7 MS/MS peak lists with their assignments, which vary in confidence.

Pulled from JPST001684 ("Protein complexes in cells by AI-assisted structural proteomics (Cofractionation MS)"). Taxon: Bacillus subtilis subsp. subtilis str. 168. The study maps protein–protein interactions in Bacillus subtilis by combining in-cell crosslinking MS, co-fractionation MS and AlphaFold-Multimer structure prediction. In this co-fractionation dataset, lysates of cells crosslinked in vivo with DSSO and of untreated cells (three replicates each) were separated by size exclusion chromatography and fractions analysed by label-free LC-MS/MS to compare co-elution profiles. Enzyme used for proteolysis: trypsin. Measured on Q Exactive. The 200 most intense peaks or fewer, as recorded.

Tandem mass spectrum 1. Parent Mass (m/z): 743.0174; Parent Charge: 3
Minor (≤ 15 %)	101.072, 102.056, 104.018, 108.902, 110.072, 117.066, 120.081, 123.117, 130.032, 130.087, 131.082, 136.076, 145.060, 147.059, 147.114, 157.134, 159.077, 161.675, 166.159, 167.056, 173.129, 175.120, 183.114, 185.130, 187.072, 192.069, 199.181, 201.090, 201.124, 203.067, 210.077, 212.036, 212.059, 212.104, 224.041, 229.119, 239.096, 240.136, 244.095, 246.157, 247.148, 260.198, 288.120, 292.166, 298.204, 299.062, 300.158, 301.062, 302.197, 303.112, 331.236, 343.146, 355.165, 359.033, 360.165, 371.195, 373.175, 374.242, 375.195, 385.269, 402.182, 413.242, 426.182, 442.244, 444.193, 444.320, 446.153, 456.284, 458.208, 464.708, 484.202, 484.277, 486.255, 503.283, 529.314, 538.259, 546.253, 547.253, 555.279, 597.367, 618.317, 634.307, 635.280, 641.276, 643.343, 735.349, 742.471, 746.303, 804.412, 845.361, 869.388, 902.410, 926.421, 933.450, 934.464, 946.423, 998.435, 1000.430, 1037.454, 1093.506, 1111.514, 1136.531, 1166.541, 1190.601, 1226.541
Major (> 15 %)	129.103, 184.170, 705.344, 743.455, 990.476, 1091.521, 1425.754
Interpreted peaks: nothing assigned
What it could be: no peptide assigned
Precursor neutral mass: 2226.030 Da

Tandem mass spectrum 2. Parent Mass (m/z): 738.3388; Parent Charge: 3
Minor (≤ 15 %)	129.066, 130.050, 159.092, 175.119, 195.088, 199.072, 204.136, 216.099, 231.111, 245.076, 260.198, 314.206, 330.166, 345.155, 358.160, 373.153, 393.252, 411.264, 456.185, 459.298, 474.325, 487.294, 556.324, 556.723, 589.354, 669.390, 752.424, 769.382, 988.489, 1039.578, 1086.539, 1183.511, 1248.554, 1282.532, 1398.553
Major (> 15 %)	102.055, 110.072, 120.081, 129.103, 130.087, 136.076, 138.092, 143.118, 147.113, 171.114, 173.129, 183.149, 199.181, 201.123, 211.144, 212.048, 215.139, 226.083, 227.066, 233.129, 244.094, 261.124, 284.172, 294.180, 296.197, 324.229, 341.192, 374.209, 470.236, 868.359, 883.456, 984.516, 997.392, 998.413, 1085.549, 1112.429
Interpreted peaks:
m/z 136.076: immonium Y
m/z 1112.429: y9
m/z 261.124: b2
m/z 341.192: y3
m/z 147.113: y1
m/z 233.129: a2
m/z 129.103: y1-H2O
m/z 997.392: y8
m/z 324.229: int(PII)
m/z 868.359: y7
m/z 374.209: b3
m/z 296.197: int(IIS-H2O)
m/z 130.087: y1-NH3
m/z 110.072: immonium H
m/z 102.055: immonium E
m/z 284.172: y2
m/z 470.236: y4
m/z 487.294: b4
m/z 988.489: b9
m/z 1282.532: y11
m/z 159.092: immonium W
m/z 373.153: int(WEG)
m/z 358.160: int(IED)
m/z 314.206: int(IIS)
m/z 459.298: a4
m/z 669.390: b6-H2O
m/z 330.166: int(SIE)
m/z 556.723: y9²⁺
m/z 411.264: int(PIIS)
What it could be:
#1 YPIISIEDGLDEN(-nh3)DWEGHK	favoured, 70%
Precursor neutral mass: 2211.995 Da

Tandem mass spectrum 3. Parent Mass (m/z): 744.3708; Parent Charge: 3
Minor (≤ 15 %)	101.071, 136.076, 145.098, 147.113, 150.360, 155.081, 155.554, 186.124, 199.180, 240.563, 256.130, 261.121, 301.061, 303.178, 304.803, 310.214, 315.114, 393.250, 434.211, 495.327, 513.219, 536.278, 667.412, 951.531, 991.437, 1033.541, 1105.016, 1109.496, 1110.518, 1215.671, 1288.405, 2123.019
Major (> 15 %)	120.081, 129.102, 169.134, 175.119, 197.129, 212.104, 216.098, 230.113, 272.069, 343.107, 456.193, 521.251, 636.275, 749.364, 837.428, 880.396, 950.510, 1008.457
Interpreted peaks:
m/z 343.107: b3
m/z 636.275: y5
m/z 880.396: y7
m/z 272.069: b2
m/z 749.364: y6
m/z 521.251: y4
m/z 456.193: b4
m/z 212.104: int(TQ-H2O)
m/z 175.119: y1
m/z 197.129: int(PV)
m/z 950.510: b9
m/z 230.113: int(TQ)
m/z 837.428: b8
m/z 169.134: int(PV-CO)
m/z 1008.457: y8
m/z 991.437: y8-NH3
m/z 1033.541: b10-H2O
m/z 1109.496: y9
m/z 101.071: immonium Q
m/z 315.114: a3
m/z 186.124: int(GK)
m/z 434.211: y3
m/z 513.219: b5
m/z 303.178: y2
m/z 310.214: int(PVI)
What it could be:
#1 C[+71.0371]N[-17.0265]ALGKPVITATQMLDSMQR	uncertain, 40%
Precursor neutral mass: 2230.091 Da

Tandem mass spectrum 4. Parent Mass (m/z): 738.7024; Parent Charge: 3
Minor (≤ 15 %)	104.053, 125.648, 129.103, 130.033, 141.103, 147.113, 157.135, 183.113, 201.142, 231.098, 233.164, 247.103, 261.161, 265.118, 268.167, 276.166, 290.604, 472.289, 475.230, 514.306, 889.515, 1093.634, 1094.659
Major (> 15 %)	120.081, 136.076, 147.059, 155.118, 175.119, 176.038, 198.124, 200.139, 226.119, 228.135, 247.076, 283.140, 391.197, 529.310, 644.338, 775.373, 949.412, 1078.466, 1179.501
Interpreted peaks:
m/z 200.139: a2
m/z 529.310: y5
m/z 949.412: y8
m/z 247.076: int(MD)
m/z 644.338: y6
m/z 775.373: y7
m/z 120.081: immonium F
m/z 228.135: b2
m/z 136.076: immonium Y
m/z 1179.501: y10
m/z 1078.466: y9
m/z 175.119: y1
m/z 391.197: b3
m/z 276.166: y2
m/z 472.289: y4
m/z 104.053: immonium M
m/z 233.164: int(FL-CO)
m/z 261.161: int(FL)
m/z 201.142: a2 13C
m/z 265.118: int(YT)
m/z 231.098: int(TE)
What it could be:
#1 NLYTVFLALTEC[+71.0371]MDGPVTR	probable, 90%
Source protein: Gluconokinase (gntK, P12011)
Precursor neutral mass: 2213.085 Da

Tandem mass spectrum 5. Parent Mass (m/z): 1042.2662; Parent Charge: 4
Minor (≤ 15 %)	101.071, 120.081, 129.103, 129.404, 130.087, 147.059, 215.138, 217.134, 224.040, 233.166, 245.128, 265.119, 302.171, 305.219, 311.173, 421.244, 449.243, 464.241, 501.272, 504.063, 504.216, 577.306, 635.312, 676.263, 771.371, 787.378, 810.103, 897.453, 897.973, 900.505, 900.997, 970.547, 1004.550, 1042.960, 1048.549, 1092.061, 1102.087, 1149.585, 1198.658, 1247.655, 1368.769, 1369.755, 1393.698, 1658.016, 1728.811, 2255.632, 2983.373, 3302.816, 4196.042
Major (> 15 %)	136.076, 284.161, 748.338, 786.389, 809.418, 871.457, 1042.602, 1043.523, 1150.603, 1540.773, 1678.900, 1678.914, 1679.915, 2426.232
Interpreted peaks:
m/z 2426.232: y21
m/z 1678.914: y15
m/z 871.457: y7
m/z 136.076: immonium Y
m/z 1679.915: y15 13C
m/z 284.161: b3-H2O
m/z 748.338: int(PFC[+71.0371]TID)
m/z 809.418: y21³⁺
m/z 1368.769: y12
m/z 1004.550: y18²⁺
m/z 1048.549: b10
m/z 129.103: y1-H2O
m/z 1198.658: y10
m/z 302.171: b3
m/z 504.216: int(C[+71.0371]TID)
m/z 120.081: immonium F
m/z 970.547: y8
m/z 635.312: b6
m/z 311.173: int(PNV)
m/z 449.243: b4
m/z 101.071: immonium Q
m/z 130.087: y1-NH3
What it could be:
#1 STLFN[+0.9840]AITQAGAESANYPFC[+71.0371]TIDPNVGIVEVPDDRLQK	favoured, 80%
Precursor neutral mass: 4165.036 Da

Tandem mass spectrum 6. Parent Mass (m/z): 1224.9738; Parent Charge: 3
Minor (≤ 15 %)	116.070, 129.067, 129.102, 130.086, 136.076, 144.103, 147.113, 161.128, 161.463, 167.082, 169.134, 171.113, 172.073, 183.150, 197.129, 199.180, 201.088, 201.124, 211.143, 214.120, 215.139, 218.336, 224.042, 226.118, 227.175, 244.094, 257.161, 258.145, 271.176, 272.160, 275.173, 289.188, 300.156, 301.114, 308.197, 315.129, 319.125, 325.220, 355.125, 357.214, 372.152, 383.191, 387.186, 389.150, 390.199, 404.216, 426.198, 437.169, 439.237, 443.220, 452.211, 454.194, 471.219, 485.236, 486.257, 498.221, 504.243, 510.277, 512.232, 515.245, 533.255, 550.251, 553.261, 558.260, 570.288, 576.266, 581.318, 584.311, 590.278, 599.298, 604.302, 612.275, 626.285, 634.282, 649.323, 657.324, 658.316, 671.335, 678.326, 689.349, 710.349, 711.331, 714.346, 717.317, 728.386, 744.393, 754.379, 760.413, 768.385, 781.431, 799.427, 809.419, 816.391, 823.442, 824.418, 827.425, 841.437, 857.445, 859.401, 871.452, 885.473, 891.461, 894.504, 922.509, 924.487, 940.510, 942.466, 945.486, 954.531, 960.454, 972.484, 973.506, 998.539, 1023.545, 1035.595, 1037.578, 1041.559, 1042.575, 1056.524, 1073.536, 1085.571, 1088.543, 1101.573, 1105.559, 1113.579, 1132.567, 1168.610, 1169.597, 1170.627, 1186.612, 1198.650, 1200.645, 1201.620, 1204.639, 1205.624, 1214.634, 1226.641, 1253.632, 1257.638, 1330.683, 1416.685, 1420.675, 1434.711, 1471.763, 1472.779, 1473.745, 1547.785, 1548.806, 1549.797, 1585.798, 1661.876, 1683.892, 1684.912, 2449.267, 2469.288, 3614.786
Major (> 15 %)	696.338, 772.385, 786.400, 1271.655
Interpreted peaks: nothing assigned
What it could be: unknown
Precursor neutral mass: 3671.900 Da

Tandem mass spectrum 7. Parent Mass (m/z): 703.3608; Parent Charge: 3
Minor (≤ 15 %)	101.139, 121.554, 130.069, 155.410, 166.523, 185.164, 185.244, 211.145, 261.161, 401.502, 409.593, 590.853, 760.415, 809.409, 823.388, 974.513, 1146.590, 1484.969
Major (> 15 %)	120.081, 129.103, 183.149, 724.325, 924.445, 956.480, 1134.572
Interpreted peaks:
m/z 120.081: immonium F
m/z 183.149: int(PL-CO)
m/z 924.445: y7
m/z 1134.572: y9
m/z 724.325: y5
m/z 956.480: b8-H2O
m/z 809.409: b7-H2O
m/z 823.388: y6
m/z 211.145: int(PL)
m/z 974.513: b8
What it could be:
#1 EPKPLDFFPLTVNYEE(me)R	outside chance, 20%
#2 EPKPLDFFPLTVNYE(me)ER	outside chance, 20%
Localization is not certain.
Precursor neutral mass: 2107.061 Da